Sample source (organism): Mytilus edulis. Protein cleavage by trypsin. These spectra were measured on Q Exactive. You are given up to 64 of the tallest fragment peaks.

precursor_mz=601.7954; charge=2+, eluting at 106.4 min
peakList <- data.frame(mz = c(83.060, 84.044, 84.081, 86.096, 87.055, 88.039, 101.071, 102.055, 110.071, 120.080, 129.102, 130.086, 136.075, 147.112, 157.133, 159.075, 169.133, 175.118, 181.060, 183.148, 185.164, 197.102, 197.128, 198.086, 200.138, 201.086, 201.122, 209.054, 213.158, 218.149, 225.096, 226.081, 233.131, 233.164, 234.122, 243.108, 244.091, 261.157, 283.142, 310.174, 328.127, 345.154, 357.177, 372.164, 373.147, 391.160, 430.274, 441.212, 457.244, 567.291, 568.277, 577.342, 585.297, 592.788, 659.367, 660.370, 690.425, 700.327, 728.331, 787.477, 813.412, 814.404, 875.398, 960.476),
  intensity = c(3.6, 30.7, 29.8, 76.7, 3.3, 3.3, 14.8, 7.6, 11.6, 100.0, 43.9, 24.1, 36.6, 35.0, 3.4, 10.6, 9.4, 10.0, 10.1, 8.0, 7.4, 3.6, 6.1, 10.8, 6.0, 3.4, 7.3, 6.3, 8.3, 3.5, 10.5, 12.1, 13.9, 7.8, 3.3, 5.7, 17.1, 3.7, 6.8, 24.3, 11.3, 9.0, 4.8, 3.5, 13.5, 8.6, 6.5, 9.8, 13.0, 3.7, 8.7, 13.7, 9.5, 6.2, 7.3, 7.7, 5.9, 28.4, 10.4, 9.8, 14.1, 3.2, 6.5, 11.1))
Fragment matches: y1 147.112, y2 310.174, y3 457.244, y4 585.297, y5 700.327, y6 813.412, y7 960.476, b2 243.108, y1-H2O 129.102, y1-NH3 130.086, y4-H2O 567.291, y4-NH3 568.277, b2-H2O 225.096, b2-NH3 226.081, b3-H2O 372.164, b3-NH3 373.147, b6-H2O 728.331, b7-H2O 875.398, a1 101.071, precursor-H2O^2 592.788, internal FL-CO 233.164, internal DQ 244.091, internal FL 261.157, internal LDQ 357.177, internal DQF 391.160, Q-NH3 immonium 84.044, K-NH3 immonium 84.081, L/I immonium 86.096, N immonium 87.055, D immonium 88.039, F immonium 120.080, Y immonium 136.075
Rank 1: QNFLDQFYK
ID confidence: 99%
Theoretical neutral mass: 1201.5768 Da
Organism: Mytilus edulis
Observed mass: 1201.576 Da
Order not fixed by the main ion series: Q1-N2